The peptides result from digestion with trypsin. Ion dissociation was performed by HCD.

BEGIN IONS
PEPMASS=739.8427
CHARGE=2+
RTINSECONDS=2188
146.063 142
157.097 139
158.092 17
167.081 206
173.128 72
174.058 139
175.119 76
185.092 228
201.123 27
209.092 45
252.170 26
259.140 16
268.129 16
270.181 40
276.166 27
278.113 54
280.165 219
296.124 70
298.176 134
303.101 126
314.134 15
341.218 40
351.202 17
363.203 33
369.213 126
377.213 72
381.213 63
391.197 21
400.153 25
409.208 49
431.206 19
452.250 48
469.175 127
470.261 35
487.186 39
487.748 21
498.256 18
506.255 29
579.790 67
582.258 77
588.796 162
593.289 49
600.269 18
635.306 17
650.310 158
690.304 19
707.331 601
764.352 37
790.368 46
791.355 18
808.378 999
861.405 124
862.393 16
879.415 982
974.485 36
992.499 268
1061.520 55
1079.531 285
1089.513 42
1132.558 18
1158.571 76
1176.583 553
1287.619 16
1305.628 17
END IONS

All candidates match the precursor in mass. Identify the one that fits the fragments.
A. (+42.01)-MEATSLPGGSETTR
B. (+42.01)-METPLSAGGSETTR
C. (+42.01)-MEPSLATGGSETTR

The answer is C. How many b and y ions match? 12 for A, 12 for B and 19 for C.

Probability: 0.99
Ion assignments: 175.119 y1, 276.166 y2, 377.213 y3, 506.255 y4, 593.289 y5, 650.310 y6, 707.331 y7, 808.378 y8, 879.415 y9, 992.499 y10, 1079.531 y11, 1176.583 y12, 588.796 y12^2, 1305.628 y13, 174.058 b1, 303.101 b2, 400.153 b3, 487.186 b4, 600.269 b5, 158.092 y1-NH3, 259.140 y2-NH3, 690.304 y7-NH3, 790.368 y8-H2O, 791.355 y8-NH3, 861.405 y9-H2O, 862.393 y9-NH3, 431.206 y9-H2O^2, 974.485 y10-H2O, 487.748 y10-H2O^2, 1061.520 y11-H2O, 1158.571 y12-H2O, 579.790 y12-H2O^2, 1287.619 y13-H2O, 469.175 b4-H2O, 582.258 b5-H2O, 146.063 a1, 157.097 internal-PS-CO, 167.081 internal-PS-H2O, 173.128 internal-SL-CO, 185.092 internal-PS, 201.123 internal-SL, 280.165 internal-PSL-H2O, 296.124 internal-EPS-H2O, 298.176 internal-PSL, 314.134 internal-EPS, 369.213 internal-PSLA, 470.261 internal-PSLAT